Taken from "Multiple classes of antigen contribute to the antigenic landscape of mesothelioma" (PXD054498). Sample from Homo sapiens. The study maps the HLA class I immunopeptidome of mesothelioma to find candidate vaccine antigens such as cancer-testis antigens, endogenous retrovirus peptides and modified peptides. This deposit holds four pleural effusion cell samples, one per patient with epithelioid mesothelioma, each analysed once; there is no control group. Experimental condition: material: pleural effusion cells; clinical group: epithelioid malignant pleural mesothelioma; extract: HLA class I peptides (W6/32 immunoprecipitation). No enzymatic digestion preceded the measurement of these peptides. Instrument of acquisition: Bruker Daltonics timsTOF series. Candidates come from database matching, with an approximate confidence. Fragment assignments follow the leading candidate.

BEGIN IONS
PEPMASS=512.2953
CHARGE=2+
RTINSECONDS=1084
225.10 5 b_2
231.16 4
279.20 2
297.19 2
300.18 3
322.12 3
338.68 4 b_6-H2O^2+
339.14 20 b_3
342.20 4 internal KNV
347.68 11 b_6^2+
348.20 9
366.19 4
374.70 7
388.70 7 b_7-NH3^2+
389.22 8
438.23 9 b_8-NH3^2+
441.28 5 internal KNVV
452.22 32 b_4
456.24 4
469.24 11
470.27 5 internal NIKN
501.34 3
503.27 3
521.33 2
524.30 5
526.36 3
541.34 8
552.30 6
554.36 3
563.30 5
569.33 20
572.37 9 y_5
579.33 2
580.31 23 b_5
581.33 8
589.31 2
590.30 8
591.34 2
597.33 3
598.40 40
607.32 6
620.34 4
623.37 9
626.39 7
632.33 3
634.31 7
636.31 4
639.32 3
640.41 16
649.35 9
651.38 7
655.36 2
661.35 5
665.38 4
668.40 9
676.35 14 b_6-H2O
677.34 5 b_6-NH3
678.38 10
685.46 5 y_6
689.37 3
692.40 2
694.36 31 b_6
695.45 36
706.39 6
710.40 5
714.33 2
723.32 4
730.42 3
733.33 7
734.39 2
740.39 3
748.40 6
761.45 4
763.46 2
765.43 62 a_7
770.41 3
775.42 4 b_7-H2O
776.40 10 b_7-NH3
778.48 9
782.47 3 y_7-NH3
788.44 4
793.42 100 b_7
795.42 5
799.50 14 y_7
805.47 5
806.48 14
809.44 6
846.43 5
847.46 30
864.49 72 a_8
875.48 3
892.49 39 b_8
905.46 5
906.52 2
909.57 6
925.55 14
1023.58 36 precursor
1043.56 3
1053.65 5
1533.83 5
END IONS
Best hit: SHNIKNVVL, confident, 99%
Formula: C45H78N14O13
Theoretical neutral mass: 1022.5873 Da
Cleavages seen: 7 of 8
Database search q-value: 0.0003
Protein: Ubiquitin carboxyl-terminal hydrolase 37 (USP37, Q86T82)
Location: 54-62
Organism: Homo sapiens
Residues the ladder does not order: S1-H2